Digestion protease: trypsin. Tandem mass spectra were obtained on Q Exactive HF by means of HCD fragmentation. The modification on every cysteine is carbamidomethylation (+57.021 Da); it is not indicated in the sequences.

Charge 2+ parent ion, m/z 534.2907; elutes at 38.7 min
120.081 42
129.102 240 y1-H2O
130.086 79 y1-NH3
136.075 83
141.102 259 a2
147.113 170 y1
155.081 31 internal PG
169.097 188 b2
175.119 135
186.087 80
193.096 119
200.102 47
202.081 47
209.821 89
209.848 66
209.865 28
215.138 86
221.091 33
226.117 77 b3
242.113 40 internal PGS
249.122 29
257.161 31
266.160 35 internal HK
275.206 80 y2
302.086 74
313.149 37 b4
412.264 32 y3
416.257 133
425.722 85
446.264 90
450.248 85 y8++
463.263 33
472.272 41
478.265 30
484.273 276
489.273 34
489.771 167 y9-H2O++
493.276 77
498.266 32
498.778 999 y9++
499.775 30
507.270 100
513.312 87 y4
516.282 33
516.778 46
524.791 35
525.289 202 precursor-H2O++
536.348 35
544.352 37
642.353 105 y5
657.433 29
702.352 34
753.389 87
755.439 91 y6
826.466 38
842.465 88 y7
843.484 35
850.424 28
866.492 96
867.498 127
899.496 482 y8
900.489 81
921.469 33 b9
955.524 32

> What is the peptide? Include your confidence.
APGSIETHKK
Probability correct: 0.90
Alternatives: nothing close

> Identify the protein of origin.
Elongation factor Tu (tuf, A0A3S6QPR2, Liquorilactobacillus hordei), residues 296 to 305.

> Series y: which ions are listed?
y1, y2, y3, y4, y5, y6, y7, y8 and y9.